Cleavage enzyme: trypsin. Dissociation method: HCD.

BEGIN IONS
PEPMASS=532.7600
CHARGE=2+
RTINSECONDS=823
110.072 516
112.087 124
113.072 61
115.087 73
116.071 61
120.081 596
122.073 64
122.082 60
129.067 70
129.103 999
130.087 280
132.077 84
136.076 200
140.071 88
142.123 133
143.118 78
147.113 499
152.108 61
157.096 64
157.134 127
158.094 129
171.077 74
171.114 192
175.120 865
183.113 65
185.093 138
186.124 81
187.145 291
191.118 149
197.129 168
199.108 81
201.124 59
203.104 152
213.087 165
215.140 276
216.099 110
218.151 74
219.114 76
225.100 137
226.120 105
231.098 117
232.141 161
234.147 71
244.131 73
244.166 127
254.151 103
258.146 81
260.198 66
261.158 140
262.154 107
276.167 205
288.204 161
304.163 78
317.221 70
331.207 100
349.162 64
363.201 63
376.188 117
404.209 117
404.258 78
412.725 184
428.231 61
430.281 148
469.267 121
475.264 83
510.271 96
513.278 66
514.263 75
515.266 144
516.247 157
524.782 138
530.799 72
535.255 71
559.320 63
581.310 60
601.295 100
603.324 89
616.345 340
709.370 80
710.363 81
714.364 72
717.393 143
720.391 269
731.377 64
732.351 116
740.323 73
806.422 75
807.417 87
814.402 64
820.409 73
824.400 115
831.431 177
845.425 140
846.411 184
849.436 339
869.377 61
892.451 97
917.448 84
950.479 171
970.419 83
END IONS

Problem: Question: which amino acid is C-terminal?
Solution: That is arginine (R).

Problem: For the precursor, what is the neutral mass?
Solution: M = (m/z − 1.00728) × 2 = 1063.505 Da.

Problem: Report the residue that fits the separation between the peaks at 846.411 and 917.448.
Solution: Spacing 71.037 -> alanine (A), residue mass 71.037.

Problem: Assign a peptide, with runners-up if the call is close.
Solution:
- FADQQVNSR	99%

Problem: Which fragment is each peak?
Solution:
y1 175.120
F immonium 120.081
y7 846.411
a2 191.118
y1-NH3 158.094
R-NH3 immonium 112.087
y2 262.154
y5 603.324
y8 917.448
y4 475.264
b2 219.114
y6 731.377

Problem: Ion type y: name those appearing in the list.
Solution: y1, y2, y4, y5, y6, y7 and y8.

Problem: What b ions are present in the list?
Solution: b2.

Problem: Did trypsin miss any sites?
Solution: Missed cleavages: none.

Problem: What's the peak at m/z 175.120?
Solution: The identity of the m/z 175.120 peak is y1: the last residue (R), charge 1+.